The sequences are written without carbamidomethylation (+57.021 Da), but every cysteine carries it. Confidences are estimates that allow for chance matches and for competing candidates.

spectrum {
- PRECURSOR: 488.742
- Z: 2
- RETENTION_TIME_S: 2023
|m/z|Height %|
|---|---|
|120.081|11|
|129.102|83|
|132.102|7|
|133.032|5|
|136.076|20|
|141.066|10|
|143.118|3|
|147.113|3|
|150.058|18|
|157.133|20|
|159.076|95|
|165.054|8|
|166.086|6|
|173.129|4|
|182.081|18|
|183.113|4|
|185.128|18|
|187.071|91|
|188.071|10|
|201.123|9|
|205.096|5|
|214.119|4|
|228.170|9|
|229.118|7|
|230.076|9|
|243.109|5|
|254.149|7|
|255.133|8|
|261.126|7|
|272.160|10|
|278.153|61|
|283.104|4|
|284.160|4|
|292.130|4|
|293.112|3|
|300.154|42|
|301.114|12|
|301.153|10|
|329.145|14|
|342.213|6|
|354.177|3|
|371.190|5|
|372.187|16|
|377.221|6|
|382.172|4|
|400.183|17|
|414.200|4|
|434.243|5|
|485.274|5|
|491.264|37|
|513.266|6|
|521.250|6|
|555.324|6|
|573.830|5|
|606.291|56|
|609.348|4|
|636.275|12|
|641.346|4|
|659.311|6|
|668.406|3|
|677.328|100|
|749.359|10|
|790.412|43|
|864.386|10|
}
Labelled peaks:
y1: 150.058
y2: 278.153
y3: 377.221
y4: 434.243
y5: 491.264
y6: 606.291
y7: 677.328
y8: 790.412
b2: 187.071
b3: 300.154
b4: 371.190
y2-NH3: 261.126
y7-H2O: 659.311
a2: 159.076
a3: 272.160
int. AL-CO: 157.133
int. AL: 185.128
int. GGV: 214.119
int. VK: 228.170
int. DGG: 230.076
int. ADGG: 301.114
int. DGGV: 329.145
int. GGVK: 342.213
Possible identities:
#1 DALADGGVKM	very strong, 99%
Modifications: none
Theoretical neutral mass: 975.4695 Da
Matched intensity: 64%
Termini: one end was not made by the enzyme

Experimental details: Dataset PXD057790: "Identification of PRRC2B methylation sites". Material from Homo sapiens was analysed. Digestion of the proteins employed chymotrypsin. Precursors were fragmented using HCD; instrument: Q Exactive.